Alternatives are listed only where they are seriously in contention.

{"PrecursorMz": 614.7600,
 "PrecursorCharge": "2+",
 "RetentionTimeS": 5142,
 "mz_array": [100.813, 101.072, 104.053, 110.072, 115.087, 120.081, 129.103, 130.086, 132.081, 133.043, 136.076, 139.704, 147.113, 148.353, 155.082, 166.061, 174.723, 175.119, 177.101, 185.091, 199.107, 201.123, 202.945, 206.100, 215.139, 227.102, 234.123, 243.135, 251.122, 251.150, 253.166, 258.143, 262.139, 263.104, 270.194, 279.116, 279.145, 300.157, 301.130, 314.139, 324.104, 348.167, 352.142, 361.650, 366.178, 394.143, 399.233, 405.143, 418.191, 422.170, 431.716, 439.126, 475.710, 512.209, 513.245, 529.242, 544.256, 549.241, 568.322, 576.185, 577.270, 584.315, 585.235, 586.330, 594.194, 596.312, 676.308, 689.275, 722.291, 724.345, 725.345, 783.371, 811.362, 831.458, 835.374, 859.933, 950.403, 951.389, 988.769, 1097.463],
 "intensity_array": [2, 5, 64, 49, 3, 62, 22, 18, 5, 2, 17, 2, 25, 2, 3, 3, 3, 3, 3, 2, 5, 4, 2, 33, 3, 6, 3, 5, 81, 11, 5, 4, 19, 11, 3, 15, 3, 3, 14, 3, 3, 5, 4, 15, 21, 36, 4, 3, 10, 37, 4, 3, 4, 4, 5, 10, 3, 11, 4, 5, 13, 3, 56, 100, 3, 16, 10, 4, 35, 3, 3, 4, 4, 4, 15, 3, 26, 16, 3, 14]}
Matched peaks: y1 (147.113), y2 (262.139), y3 (422.170), y4 (585.235), y5 (722.291), y5^2 (361.650), y6 (835.374), y6^2 (418.191), y7 (950.403), y7^2 (475.710), y8 (1097.463), y8^2 (549.241), b2 (279.116), b3 (394.143), y1-H2O (129.103), y1-NH3 (130.086), y3-NH3 (405.143), a2 (251.122), LH internal (251.150), FD internal (263.104), HY internal (301.130), DLH internal (366.178), YC[Carbamidomethyl]D internal (439.126), FDLH internal (513.245), DLHY internal (529.242), HYC[Carbamidomethyl]D internal (576.185), Imm-M (104.053), Imm-H (110.072), Imm-F (120.081), Imm-C(cam) (133.043), Imm-Y (136.076)
Best hit: MFDLHYC[Carbamidomethyl]DK (0.99)
PTMs: carbamidomethylation on C7; Theoretical neutral mass: 1227.5053 Da; Mass error: +0.1 ppm; Matched intensity: 68%; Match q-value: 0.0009; Source protein: Alpha-1-antiproteinase (SERPINA1, P34955); Observed mass: 1227.505 Da; Specificity: one end was not made by the enzyme

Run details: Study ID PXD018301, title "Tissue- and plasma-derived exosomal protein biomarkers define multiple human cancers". The study covers Homo sapiens and Mus musculus. Conditions of this sample: material: exosomes from cell culture supernatant; extract: sequential ultracentrifugation, tryptic digest. Digestion was done with trypsin. How were the ions fragmented? By HCD.